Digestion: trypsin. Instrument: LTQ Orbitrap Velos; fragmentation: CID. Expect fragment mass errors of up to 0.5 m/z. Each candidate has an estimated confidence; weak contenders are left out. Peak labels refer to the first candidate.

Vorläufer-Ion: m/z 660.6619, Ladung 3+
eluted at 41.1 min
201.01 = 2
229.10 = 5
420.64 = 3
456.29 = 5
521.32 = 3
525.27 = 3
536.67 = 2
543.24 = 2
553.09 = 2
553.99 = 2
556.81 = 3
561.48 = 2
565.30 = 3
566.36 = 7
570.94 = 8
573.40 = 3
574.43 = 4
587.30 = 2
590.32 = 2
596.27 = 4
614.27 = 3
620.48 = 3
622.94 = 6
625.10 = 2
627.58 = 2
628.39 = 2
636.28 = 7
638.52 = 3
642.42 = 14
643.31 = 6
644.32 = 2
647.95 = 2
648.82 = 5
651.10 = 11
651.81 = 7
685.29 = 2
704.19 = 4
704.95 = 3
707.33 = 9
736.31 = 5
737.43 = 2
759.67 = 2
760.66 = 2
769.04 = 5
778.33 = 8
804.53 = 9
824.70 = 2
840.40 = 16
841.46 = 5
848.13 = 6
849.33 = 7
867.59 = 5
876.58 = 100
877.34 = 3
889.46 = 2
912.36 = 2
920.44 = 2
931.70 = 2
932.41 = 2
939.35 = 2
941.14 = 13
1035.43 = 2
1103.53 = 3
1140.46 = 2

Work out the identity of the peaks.
456.29: y(4); 840.40: y(8); 620.48: y(11)++ +HYV; 769.04: y(14)++ +EAP; 804.53: y(15)++ +A; 848.13: y(16)++ +S; 876.58: y(17)++ +G; 573.40: b(6); 521.32: b(10)++; 1140.46: b(11) +V; 570.94: b(11)++; 841.46: y(8) isotope

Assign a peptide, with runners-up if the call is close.
1) IDGSAEAPHYVPGDDPIVK (confidence 99%)

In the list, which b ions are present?
b6, b10 and b11.